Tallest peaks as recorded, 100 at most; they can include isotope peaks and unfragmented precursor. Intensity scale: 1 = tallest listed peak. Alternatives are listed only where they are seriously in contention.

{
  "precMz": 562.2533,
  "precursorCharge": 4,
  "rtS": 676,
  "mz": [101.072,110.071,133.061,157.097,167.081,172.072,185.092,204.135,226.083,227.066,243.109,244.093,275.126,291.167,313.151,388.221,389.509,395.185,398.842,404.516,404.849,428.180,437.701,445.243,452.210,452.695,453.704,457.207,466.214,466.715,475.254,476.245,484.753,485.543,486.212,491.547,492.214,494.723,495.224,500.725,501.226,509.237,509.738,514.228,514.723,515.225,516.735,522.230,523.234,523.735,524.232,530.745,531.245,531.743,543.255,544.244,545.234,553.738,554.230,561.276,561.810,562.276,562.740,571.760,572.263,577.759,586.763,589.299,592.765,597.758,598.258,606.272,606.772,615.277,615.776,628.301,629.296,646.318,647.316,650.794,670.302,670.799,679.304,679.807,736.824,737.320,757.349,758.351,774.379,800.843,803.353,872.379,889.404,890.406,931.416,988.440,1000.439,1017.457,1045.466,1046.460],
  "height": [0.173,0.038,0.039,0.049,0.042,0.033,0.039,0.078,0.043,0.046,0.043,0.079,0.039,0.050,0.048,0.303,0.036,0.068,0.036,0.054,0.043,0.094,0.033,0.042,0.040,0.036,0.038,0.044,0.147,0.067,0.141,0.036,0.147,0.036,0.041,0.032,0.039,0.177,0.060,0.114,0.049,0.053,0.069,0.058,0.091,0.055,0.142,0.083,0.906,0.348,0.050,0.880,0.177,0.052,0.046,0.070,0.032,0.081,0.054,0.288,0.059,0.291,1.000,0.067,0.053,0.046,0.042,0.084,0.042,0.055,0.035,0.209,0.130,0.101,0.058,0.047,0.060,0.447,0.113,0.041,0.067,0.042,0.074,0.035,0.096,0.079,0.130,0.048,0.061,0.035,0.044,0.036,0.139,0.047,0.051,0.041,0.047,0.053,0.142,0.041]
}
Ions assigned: imm Q = 101.072 | imm H = 110.071 | int PS-CO = 157.097 | int PS-H2O = 167.081 | int GN = 172.072 | int PS = 185.092 | y2 = 204.135 | b3-NH3 = 226.083 | b3 = 243.109 | int QD = 244.093 | y3 = 291.167 | int PSQ = 313.151 | y4 = 388.221 | int PSQD = 428.180 | b9-H2O++ = 457.207 | b9++ = 466.214 | b9++ M+1 = 466.715 | y5 = 475.254 | b14+++ = 491.547 | y10-NH3++ = 500.725 | y10-NH3++ M+1 = 501.226 | y10++ = 509.237 | b10-H2O++ = 514.228 | b10-NH3++ = 514.723 | b10-NH3++ M+1 = 515.225 | b10++ = 523.234 | b10++ M+1 = 523.735 | b10++ M+2 = 524.232 | int QAHH[+57.0215] = 531.245 | y11-NH3++ = 544.244 | b11++ = 571.760 | b11++ M+1 = 572.263 | y6 = 589.299 | y12-NH3++ = 592.765 | b12-H2O++ = 606.272 | b12-H2O++ M+1 = 606.772 | b12++ = 615.277 | b12++ M+1 = 615.776 | y7-H2O = 628.301 | y7-NH3 = 629.296 | y7 = 646.318 | y7 M+1 = 647.316 | b13-H2O++ = 670.302 | b13-H2O++ M+1 = 670.799 | b13++ = 679.304 | b13++ M+1 = 679.807 | b14++ = 736.824 | b14++ M+1 = 737.320 | y8-NH3 = 757.349 | y8-NH3 M+1 = 758.351 | y8 = 774.379 | b15++ = 800.843 | b8 = 803.353 | y9-NH3 = 872.379 | y9 = 889.404 | y9 M+1 = 890.406 | b9 = 931.416 | y10-NH3 = 1000.439 | y10 = 1017.457 | b10 = 1045.466 | b10 M+1 = 1046.460
Hits: {"GGQAHH[+57.0215]GTQNPSQDQGNSPSGK": "55%", "GGQAH[+57.0215]HGTQNPSQDQGNSPSGK": "15%", "another sequence or form": "30%"}

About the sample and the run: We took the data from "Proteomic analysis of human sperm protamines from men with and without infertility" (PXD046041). The sample comes from Homo sapiens. Hypotonic sperm lysis, reduction/alkylation, HCl acid extraction and TCA precipitation of protamines; SDS-PAGE protamine 1/2 bands digested with trypsin, chymotrypsin or elastase; nanoLC C18 30 min gradient, Orbitrap Fusion Lumos data-dependent MS/MS. Sample conditions: material: sperm; extract: acid-extracted protamines, gel bands of protamine 1 and 2. The proteins underwent trypsin digestion. MS/MS acquired on Orbitrap Fusion Lumos.